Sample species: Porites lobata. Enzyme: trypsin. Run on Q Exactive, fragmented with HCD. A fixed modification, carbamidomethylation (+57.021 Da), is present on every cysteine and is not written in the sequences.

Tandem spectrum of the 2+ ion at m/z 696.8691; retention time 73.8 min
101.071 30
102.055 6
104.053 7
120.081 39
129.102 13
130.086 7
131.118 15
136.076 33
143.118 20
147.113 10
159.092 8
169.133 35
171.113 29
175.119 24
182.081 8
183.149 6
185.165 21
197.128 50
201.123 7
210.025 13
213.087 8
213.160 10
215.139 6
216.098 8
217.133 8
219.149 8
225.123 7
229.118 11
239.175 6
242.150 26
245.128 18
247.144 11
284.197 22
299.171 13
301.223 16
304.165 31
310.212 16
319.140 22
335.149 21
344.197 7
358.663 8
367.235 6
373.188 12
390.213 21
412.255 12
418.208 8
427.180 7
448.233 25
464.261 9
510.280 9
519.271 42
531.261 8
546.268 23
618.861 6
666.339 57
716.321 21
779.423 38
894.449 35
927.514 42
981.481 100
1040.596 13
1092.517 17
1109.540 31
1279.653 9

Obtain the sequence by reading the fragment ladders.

Precursor m/z 696.8691, charge 2+, neutral mass 1391.724 Da.

y ions in order from the C-terminus, measured from water plus a proton (19.018):
y1 175.119: +156.101 = R
y2 335.149: +160.030 = C(+57.02)
y3 448.233: +113.084 = L/I
y4 519.271: +71.038 = A
y5 666.339: +147.068 = F
y6 779.423: +113.084 = L/I
y7 894.449: +115.026 = D
y8 981.481: +87.032 = S
y9 1109.540: +128.059 = Q
y11 1279.653: +170.113 = tentatively A + V, or G + L/I, order unknown
Step from the final y ion to the whole peptide (MH+): 113.08 = L/I

Here is the b series, read from the N-terminus and starting from a proton (1.007):
b2 171.113: +170.106 = tentatively A + V, or G + L/I, order unknown
b3 284.197: +113.084 = L/I
b4 412.255: +128.058 = Q

From b 171.113, y 1279.653 and the neutral mass: 57.03 = G

The matched peptide is LGLQSDLFALCR, calculated mass 1391.723 Da. The ladders do not distinguish L from I.

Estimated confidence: near certain
Assigned peaks: y1 +R (175.12) | y2 +C (335.15) | y3 +L (448.23) | y4 +A (519.27) | y5 +F (666.34) | y6 +L (779.42) | y6²⁺ (390.21) | y7 +D (894.45) | y8 +S (981.48) | y9 +Q (1109.54) | y11 +GL (1279.65) | b2 +LG (171.11) | b3 +L (284.20) | b4 +Q (412.26) | y9-NH3 (1092.52) | y9-H2O²⁺ (546.27) | a2 (143.12) | DL-CO internal (201.12) | QS internal (216.10) | DL internal (229.12) | LQ internal (242.15) | GLQ internal (299.17) | immonium Q (101.07) | immonium F (120.08)